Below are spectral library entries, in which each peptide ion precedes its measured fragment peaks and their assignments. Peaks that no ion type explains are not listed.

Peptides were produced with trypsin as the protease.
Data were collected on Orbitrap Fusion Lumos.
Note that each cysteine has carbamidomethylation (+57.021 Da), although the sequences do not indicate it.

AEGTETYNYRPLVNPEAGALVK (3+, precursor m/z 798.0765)
159.077: 10 internal GT
173.092: 100 a2
201.087: 73 b2
212.103: 11 internal NP
213.088: 11 internal TE-H2O
227.103: 23 internal PE
231.097: 10 internal TE
246.182: 42 y2
298.141: 24 internal PEA
341.146: 21 b4-H2O
355.162: 20 internal PEAG
359.266: 23 y3
426.200: 17 internal PEAGA
487.325: 26 y5
539.284: 12 internal PEAGAL
558.362: 32 y6
698.329: 11 b12++
784.457: 72 y8
898.498: 25 y9
1207.706: 24 y12
1363.803: 11 y13
1476.704: 10 b13-H2O
1526.868: 15 y14
1608.770: 10 b14
1640.908: 45 y15
1803.975: 45 y16
1905.017: 92 y17
2017.038: 24 y18-NH3
2034.065: 55 y18
2175.118: 15 y20-NH3
2192.134: 90 y20
ID confidence: almost certain, 99%

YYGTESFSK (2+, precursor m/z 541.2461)
120.080: 4 Imm-F
129.102: 10 y1-H2O
130.086: 5 y1-NH3
136.076: 100 Imm-Y
147.113: 10 y1
234.145: 8 y2
299.139: 48 a2
327.135: 4 b2
381.214: 8 y3
468.246: 15 y4
597.288: 5 y5
698.336: 6 y6
737.346: 11 y7-H2O
755.357: 70 y7
900.410: 4 y8-H2O
918.419: 29 y8
ID confidence: almost certain, 99%